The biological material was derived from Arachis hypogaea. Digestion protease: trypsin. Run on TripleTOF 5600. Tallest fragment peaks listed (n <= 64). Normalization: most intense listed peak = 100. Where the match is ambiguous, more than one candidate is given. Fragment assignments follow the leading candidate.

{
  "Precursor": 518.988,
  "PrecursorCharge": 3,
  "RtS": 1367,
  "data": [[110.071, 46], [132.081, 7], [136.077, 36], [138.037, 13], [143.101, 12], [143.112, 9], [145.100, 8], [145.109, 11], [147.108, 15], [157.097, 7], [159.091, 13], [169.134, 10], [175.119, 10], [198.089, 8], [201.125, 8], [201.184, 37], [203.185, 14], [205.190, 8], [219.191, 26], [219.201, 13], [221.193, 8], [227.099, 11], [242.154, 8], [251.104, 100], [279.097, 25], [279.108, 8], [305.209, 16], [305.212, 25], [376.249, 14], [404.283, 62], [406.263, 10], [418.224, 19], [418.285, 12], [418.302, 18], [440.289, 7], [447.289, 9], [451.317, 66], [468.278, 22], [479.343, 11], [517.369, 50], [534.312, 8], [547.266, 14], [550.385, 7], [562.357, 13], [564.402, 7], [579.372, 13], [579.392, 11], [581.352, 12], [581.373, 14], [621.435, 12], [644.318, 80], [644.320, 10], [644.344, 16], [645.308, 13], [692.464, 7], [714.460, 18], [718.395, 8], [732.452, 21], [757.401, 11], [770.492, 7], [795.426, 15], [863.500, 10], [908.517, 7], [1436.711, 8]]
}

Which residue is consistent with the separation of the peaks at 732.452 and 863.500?
The two peaks differ by 131.048; this matches methionine (M), residue mass 131.040.

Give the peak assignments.
y1 451.317; b1 404.283; b2 517.369; cleaved tag 305.212; b4 732.452; y2-NH3 562.357; y2 579.372; b5 863.500; y3 692.464

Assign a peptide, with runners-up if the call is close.
(itraq8)-VIQSMIQK(itraq8) [99%]

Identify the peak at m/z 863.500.
The signal at m/z 863.500 corresponds to b5, namely the first 5 residues (VIQSM), charge 1+.